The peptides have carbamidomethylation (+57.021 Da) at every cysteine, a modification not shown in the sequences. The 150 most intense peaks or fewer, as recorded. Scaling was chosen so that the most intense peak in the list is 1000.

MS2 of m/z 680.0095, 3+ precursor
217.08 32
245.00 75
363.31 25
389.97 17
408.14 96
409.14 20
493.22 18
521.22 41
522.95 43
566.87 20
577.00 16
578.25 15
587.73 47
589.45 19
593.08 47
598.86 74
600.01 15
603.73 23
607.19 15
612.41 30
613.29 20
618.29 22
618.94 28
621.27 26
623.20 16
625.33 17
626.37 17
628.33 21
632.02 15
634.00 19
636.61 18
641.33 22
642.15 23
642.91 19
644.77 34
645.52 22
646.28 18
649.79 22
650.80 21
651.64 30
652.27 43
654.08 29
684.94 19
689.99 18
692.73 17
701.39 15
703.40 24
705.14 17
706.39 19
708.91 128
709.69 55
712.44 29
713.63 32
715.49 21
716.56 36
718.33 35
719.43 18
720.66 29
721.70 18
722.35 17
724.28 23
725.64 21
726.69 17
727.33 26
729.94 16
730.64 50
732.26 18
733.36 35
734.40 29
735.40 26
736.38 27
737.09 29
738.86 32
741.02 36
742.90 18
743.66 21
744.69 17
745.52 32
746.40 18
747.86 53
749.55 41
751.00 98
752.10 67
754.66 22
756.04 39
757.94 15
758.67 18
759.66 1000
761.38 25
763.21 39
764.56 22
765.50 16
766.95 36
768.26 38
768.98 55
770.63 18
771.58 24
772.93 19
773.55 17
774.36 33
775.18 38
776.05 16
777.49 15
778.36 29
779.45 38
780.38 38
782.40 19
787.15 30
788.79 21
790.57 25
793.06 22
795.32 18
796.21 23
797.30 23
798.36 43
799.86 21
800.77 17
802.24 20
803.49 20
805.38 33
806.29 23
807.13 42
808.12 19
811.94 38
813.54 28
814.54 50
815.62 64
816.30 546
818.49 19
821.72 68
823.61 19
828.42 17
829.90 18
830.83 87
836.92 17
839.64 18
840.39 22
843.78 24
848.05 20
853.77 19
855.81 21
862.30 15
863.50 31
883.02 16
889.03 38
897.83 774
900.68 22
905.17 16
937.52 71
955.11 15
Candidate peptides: {"DEYITNEEPLKNINKAF": "99%"}
Mods: none; Molecular formula: C91H140N22O31; Calculated monoisotopic mass: 2037.0055 Da; Error: +0.6 ppm; Backbone bonds with an ion: 5 of 16; Order not fixed by the main ion series: D1-E2, E7-F17
Peak assignments:
b2: 245.00
b3: 408.14
b3 M+1: 409.14
b4: 521.22
y12^2: 708.91
b6: 736.38
y13^2: 759.66
y14^2: 816.30
y15^2: 897.83

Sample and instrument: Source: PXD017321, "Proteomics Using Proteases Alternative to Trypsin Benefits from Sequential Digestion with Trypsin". The analysed material came from Schizosaccharomyces pombe OY26. Sample details: strain: oy26; material: whole cell lysate; extract: in-gel digest with AspN. The sample was digested using Asp-N. The spectra come from LTQ Orbitrap Elite, and fragmentation was by CID. Expect fragment mass errors of up to 0.5 m/z.